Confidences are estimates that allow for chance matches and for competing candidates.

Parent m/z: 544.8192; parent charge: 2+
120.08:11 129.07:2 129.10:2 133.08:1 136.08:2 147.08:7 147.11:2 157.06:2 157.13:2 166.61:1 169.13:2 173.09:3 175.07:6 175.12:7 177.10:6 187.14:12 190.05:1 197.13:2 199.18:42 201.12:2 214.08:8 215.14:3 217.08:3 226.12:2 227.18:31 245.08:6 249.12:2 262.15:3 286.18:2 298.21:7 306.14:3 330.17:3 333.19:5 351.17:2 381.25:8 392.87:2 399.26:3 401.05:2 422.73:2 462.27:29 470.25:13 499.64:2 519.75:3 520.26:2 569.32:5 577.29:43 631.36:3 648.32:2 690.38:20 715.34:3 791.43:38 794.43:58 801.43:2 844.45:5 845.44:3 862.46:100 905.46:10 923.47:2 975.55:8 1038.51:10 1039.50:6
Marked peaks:
175.12 → y1
462.27 → y4
577.29 → y5
690.38 → y6
791.43 → y7
862.46 → y8
975.55 → y9
227.18 → b2
298.21 → b3
399.26 → b4
844.45 → y8-H2O
845.44 → y8-NH3
422.73 → y8-H2O++
381.25 → b4-H2O
199.18 → a2
173.09 → internal AT
187.14 → internal TI-CO
197.13 → internal TI-H2O
201.12 → internal TV
215.14 → internal TI
286.18 → internal LAT
330.17 → internal TIN(deam)
Best candidate: LLATIN(deam)STVR, 0.99
Modified residues: deamidation on N6
Molecular formula: C47H85N13O16
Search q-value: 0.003
Order taken from the database: S7-V9

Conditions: Organisms in this study: Spodoptera frugiperda and Trichoplusia ni. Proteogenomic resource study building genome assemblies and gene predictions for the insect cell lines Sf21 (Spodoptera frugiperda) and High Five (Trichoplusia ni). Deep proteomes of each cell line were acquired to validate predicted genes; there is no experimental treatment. Sample conditions: strain: High Five; material: cells; extract: tryptic peptides, high pH reversed-phase prefractionated; method: MaxQuant Andromeda peak list, HCD FTMS. Digestion: trypsin. Fragments with a clear isotope pattern were recalculated as singly charged ions.